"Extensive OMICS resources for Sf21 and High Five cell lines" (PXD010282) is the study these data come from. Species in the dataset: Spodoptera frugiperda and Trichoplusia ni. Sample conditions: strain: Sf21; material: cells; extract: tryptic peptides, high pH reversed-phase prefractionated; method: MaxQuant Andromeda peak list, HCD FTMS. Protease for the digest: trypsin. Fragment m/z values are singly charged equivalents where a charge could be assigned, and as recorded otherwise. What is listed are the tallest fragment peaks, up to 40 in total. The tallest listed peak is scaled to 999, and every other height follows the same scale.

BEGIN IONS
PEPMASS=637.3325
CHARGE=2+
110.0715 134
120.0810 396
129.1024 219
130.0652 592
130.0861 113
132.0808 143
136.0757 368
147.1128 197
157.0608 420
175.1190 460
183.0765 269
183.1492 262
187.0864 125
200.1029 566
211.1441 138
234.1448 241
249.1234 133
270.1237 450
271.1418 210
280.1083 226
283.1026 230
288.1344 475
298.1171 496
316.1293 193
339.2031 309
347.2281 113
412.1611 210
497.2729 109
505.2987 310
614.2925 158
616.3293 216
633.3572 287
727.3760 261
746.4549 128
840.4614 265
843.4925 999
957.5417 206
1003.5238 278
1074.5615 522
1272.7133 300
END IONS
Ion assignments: 200.1029 -> b2 | 1074.5615 -> y8 | 175.1190 -> y1 | 120.0810 -> imm(F) | 136.0757 -> imm(Y) | 1003.5238 -> y7 | 183.0765 -> b2-NH3 | 840.4614 -> y6 | 727.3760 -> y5 | 271.1418 -> b3 | 614.2925 -> y4
Call: AQAYLLFYER (0.99)
Modifications: none
Formula: C61H88N14O16
Calculated monoisotopic mass: 1272.6503 Da
Mass error: +0.1 ppm
Explained intensity: 32%
Bond coverage: 6 of 9
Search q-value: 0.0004
Observed mass: 1272.650 Da
Residues the ladder does not order: A1-Q2, F7-E9